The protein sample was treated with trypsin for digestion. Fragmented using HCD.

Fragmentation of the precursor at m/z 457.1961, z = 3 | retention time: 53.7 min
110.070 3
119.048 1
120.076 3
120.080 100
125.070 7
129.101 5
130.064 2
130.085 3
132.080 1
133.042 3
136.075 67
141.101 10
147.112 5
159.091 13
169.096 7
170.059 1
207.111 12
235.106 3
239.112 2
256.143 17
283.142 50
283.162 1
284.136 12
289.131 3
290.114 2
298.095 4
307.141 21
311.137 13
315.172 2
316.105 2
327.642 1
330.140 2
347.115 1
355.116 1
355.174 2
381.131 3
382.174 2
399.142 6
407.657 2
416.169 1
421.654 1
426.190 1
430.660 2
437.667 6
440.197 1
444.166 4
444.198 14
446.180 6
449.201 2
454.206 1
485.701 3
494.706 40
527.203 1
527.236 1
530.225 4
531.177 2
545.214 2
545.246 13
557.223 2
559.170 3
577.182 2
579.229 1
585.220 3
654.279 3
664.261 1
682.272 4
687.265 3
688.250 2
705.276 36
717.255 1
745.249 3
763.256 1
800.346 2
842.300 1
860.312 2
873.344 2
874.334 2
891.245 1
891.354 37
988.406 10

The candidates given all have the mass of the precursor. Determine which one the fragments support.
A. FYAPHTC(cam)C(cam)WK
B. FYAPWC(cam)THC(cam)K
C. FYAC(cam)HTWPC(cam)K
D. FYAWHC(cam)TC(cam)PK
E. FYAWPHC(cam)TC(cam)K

FYAPWC(cam)THC(cam)K, choice B. Tally of matched b and y ions: 8 for A, 12 for B, 7 for C, 6 for D and 8 for E.

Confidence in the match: confident, 99%
Fragment assignments: 147.112 y(1), 307.141 y(2), 444.198 y(3), 545.246 y(4), 705.276 y(5), 891.354 y(6), 446.180 y(6)^2, 988.406 y(7), 494.706 y(7)^2, 330.140 y(7)^3, 530.225 y(8)^2, 311.137 b(2), 382.174 b(3), 129.101 y(1)-H2O, 130.085 y(1)-NH3, 289.131 y(2)-H2O, 290.114 y(2)-NH3, 426.190 y(3)-H2O, 527.236 y(4)-H2O, 687.265 y(5)-H2O, 688.250 y(5)-NH3, 873.344 y(6)-H2O, 874.334 y(6)-NH3, 437.667 y(6)-NH3^2, 485.701 y(7)-H2O^2, 283.142 a(2), 141.101 internal AP-CO, 169.096 internal AP, 207.111 internal YA-CO, 235.106 internal YA, 239.112 internal TH, 256.143 internal PW-CO, 284.136 internal PW, 298.095 internal HC(cam), 347.115 internal WC(cam), 355.174 internal APW, 381.131 internal C(cam)TH-H2O, 399.142 internal C(cam)TH, 444.166 internal PWC(cam), 545.214 internal PWC(cam)T, 559.170 internal C(cam)THC(cam), 585.220 internal WC(cam)TH, 682.272 internal PWC(cam)TH, 842.300 internal PWC(cam)THC(cam), 110.070 H immonium, 120.080 F immonium, 133.042 C(cam) immonium, 136.075 Y immonium, 159.091 W immonium